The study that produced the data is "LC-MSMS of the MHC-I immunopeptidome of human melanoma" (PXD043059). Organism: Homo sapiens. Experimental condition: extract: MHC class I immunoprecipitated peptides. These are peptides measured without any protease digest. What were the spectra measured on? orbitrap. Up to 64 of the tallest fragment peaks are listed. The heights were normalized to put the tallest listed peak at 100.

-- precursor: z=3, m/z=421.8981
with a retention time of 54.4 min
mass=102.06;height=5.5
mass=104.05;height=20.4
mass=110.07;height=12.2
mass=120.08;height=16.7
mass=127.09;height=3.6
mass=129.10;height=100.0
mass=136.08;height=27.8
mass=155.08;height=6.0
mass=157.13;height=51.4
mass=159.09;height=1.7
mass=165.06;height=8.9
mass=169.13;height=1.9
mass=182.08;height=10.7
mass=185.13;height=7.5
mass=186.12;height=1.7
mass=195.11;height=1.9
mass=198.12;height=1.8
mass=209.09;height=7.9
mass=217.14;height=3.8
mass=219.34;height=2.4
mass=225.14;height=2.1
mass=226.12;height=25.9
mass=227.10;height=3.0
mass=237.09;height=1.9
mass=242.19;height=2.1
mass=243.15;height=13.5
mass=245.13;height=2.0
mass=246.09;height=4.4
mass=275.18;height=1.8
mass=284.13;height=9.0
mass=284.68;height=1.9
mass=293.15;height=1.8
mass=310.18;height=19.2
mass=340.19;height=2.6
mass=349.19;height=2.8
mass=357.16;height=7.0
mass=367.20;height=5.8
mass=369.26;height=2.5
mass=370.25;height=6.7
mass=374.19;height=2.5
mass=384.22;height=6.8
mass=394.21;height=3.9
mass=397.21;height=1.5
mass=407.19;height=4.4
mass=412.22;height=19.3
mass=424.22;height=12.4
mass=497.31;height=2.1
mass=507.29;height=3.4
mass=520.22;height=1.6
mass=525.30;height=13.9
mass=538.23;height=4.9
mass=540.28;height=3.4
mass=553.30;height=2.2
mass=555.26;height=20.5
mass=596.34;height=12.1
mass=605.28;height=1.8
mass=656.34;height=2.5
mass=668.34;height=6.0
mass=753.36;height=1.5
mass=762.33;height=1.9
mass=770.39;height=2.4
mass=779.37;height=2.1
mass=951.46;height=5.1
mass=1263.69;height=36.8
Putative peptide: AIKGPELMNKY (99%)
PTMs: none | Chemical formula: C57H94N14O16S | Calculated monoisotopic mass: 1262.6693 Da | Precursor error: +2.5 ppm | Share of listed intensity explained: 58% | Backbone bonds with an ion: 8 of 10 | Protein's organism: Homo sapiens | Order not fixed by the main ion series: A1-I2, P5-E6
Peak assignments: 157.13 (a(2)); 1263.69 (precursor); 136.08 (immonium Y); 555.26 (y(4)); 104.05 (immonium M); 412.22 (b(8)-17^2); 310.18 (y(2)); 243.15 (internal NK); 424.22 (y(3)); 596.34 (b(6)); 182.08 (y(1)); 284.13 (internal GPE); 209.09 (internal PE-18); 185.13 (b(2)); 370.25 (b(4)); 668.34 (y(5)); 155.08 (internal GP); 102.06 (immonium E); 951.46 (y(8)); 538.23 (y(4)-17); 246.09 (internal MN); 407.19 (y(3)-17); 217.14 (internal LM-28); 127.09 (internal GP-28); 540.28 (y(9)^2); 227.10 (internal PE); 340.19 (internal PEL); 374.19 (internal MNK); 779.37 (y(6)-18); 242.19 (internal IK); 245.13 (internal LM); 293.15 (y(2)-17); 186.12 (internal KG); 397.21 (internal GPEL)